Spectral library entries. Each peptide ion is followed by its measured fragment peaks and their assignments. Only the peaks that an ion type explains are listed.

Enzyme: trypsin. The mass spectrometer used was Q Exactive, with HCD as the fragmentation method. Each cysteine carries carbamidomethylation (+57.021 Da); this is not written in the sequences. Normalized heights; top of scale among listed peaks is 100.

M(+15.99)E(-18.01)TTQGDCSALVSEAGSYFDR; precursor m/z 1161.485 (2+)
175.118 89 y1+
230.112 4 internal TQ
231.079 12 a2+
259.074 19 b2+
290.144 5 y2+
360.121 6 b3+
437.212 9 y3+
461.167 4 b4+
589.227 5 b5+
600.273 8 y4+
646.251 4 b6+
687.304 5 y5+
744.326 21 y6+
761.273 100 b7+
815.363 37 y7+
944.406 12 y8+
1008.343 4 b9+
1031.437 65 y9+
1079.374 5 b10+
1130.503 34 y10+
1152.477 45 p-H2O++
1192.446 8 b11+
1243.584 19 y11+
1291.527 13 b12+
1314.628 12 y12+
1401.651 12 y13+
1507.601 18 b14+
1561.688 69 y14+
1733.735 21 y16+
1861.781 5 y17+
1962.846 4 y18+
2063.908 16 y19+
2147.853 38 b20+
Confidence: 90%

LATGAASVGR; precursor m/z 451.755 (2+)
72.081 25 Imm-V
74.060 26 Imm-T
86.097 100 Imm-L/I
131.081 5 internal TG-CO
157.133 38 a2+
159.076 15 internal TG
173.091 6 internal AT
175.118 23 y1+
185.128 38 b2+
187.107 8 internal SV
212.102 6 internal ATG-H2O
230.112 11 internal ATG
232.139 10 y2+
286.175 6 b3+
350.689 15 y8-H2O++
359.693 8 y8++
386.206 32 y9-H2O++
418.238 17 y4+
489.276 34 y5+
560.312 18 y6+
617.333 30 y7+
718.380 42 y8+
789.420 9 y9+
Confidence: 99%

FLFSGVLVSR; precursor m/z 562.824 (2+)
86.097 100 Imm-L/I
120.080 52 Imm-F
175.118 5 y1+
233.164 55 a2+
261.158 26 b2+
348.190 11 internal LFS
474.301 10 y4+
630.390 17 y6+
717.421 29 y7+
864.489 56 y8+
Confidence: 99%